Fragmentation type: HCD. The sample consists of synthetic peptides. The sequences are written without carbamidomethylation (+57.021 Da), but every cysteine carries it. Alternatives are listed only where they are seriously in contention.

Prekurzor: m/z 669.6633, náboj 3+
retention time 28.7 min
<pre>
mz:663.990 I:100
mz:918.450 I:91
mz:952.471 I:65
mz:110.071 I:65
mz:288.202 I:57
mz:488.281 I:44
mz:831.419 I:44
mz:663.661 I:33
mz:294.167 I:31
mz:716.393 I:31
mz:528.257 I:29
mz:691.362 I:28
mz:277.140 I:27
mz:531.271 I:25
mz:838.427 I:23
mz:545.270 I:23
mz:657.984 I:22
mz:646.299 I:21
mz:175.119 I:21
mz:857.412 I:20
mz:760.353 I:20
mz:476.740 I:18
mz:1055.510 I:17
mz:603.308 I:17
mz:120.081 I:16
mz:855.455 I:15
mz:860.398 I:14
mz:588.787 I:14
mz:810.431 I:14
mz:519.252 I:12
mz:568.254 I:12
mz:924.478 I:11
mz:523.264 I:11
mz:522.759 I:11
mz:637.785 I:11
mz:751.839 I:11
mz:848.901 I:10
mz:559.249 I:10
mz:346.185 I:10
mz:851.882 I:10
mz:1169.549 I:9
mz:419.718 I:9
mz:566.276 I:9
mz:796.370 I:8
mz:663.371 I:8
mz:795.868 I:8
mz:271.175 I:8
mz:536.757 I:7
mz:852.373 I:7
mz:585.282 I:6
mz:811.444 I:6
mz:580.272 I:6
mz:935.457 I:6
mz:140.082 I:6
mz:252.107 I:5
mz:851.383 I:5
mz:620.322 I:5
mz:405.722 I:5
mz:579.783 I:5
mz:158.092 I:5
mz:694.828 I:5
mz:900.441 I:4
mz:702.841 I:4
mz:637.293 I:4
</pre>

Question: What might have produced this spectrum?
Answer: HRPTAGAFNHSDLDAELR [0.99]

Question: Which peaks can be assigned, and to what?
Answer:
m/z 663.99: precursor-NH3 3+
m/z 918.45: y8
m/z 952.47: b9
m/z 110.07: imm(H)
m/z 288.20: y2
m/z 488.28: y4
m/z 831.42: y7
m/z 663.66: precursor-H2O 3+
m/z 294.17: b2
m/z 716.39: y6
m/z 528.26: y9 2+
m/z 691.36: b7
m/z 277.14: b2-NH3
m/z 838.43: b8
m/z 545.27: b10 2+
m/z 646.30: b12 2+
m/z 175.12: y1
m/z 857.41: y16 2+
m/z 760.35: b14 2+
m/z 476.74: b9 2+
m/z 1055.51: y9
m/z 603.31: y5
m/z 120.08: imm(F)
m/z 860.40: b16 2+
m/z 588.79: b11 2+
m/z 810.43: a8
m/z 519.25: y9-H2O 2+
m/z 924.48: a9
m/z 637.79: b12-NH3 2+
m/z 751.84: b14-NH3 2+
m/z 848.90: y16-NH3 2+
m/z 346.19: b7 2+
m/z 851.88: b16-NH3 2+
m/z 1169.55: y10
m/z 419.72: b8 2+
m/z 796.37: b15 2+ isotope
m/z 663.37: a7
m/z 795.87: b15 2+
m/z 271.18: y2-NH3
m/z 536.76: b10-NH3 2+
m/z 585.28: y10 2+
m/z 580.27: b11-NH3 2+
m/z 935.46: y17 2+
m/z 252.11: int(NH)
m/z 851.38: b16-H2O 2+
m/z 620.32: b6
m/z 579.78: b11-H2O 2+
m/z 158.09: y1-NH3
m/z 900.44: y8-H2O
m/z 702.84: b13 2+
m/z 637.29: b12-H2O 2+